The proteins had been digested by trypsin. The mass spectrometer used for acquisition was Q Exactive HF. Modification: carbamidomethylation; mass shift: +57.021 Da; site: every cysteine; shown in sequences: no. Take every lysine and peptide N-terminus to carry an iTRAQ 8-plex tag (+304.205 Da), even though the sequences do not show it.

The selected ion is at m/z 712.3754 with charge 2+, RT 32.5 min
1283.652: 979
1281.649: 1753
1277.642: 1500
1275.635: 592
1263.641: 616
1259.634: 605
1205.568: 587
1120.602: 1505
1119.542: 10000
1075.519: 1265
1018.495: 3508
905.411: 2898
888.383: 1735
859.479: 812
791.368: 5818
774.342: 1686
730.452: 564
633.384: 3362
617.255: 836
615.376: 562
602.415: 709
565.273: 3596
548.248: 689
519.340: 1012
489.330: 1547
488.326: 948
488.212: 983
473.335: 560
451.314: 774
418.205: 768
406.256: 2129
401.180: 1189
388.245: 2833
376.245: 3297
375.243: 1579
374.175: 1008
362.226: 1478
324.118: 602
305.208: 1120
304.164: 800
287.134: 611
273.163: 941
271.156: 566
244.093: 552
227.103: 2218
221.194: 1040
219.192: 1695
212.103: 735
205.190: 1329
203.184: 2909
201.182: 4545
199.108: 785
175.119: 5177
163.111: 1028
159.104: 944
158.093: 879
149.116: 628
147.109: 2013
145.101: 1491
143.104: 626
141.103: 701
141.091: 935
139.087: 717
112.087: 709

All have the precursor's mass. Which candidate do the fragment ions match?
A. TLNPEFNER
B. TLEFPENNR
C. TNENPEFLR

Candidate A. Count of matched b and y ions: 13 for A, 5 for B and 3 for C.

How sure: very strong
Peak identities:
y1: 175.119
y2: 304.164
y3: 418.205
y4: 565.273
y6: 791.368
y7: 905.411
y8: 1018.495
b1: 406.256
b2: 519.340
b3: 633.384
b4: 730.452
b5: 859.479
b7: 1120.602
y1-NH3: 158.093
y2-NH3: 287.134
y3-NH3: 401.180
y4-NH3: 548.248
y6-NH3: 774.342
y7-NH3: 888.383
b3-H2O: 615.376
int(NPEF): 488.212
int(PEFNE): 617.255
imm R-NH3: 112.087